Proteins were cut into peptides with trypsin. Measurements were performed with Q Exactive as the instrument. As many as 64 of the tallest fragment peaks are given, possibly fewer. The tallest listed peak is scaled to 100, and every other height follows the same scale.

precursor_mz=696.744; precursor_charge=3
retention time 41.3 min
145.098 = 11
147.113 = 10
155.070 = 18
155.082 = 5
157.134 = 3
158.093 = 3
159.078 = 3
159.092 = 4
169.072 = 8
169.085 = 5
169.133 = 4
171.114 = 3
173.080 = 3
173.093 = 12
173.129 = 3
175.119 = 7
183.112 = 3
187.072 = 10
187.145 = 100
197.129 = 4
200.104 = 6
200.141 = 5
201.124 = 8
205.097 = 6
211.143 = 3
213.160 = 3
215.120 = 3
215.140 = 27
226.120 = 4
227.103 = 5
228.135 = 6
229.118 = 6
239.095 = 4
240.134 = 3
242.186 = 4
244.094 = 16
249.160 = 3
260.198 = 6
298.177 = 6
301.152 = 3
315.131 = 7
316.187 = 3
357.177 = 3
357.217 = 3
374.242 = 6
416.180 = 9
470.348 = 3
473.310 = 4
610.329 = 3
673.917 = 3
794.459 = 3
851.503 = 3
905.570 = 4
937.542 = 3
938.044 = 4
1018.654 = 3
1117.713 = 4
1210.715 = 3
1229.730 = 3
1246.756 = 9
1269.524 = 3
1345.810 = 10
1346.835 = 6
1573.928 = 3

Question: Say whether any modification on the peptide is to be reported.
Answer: No, none to report.

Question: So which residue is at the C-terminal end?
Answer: Lysine, i.e. K.

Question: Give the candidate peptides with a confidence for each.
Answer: {"TLTAQDIVEVIRYLVNLK": "very high"}

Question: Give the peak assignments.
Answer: 145.098: internal-TA-CO | 147.113: y1 | 155.082: internal-TA-H2O | 173.093: internal-TA | 187.145: a2 | 197.129: b2-H2O | 200.104: internal-AQ | 200.141: internal-NL-CO | 201.124: internal-DI-CO | 213.160: internal-IV | 215.140: b2 | 228.135: internal-NL | 229.118: internal-DI | 242.186: y2-H2O | 244.094: internal-QD | 260.198: y2 | 298.177: b3-H2O | 301.152: internal-TAQ | 315.131: internal-AQD | 316.187: b3 | 357.177: internal-QDI | 357.217: y3-NH3 | 374.242: y3 | 416.180: internal-TAQD | 473.310: y4 | 851.503: y14++ | 905.570: y7 | 937.542: y16++ | 938.044: y16++ 13C | 1018.654: y8 | 1117.713: y9 | 1229.730: y10-NH3 | 1246.756: y10 | 1345.810: y11 | 1573.928: y13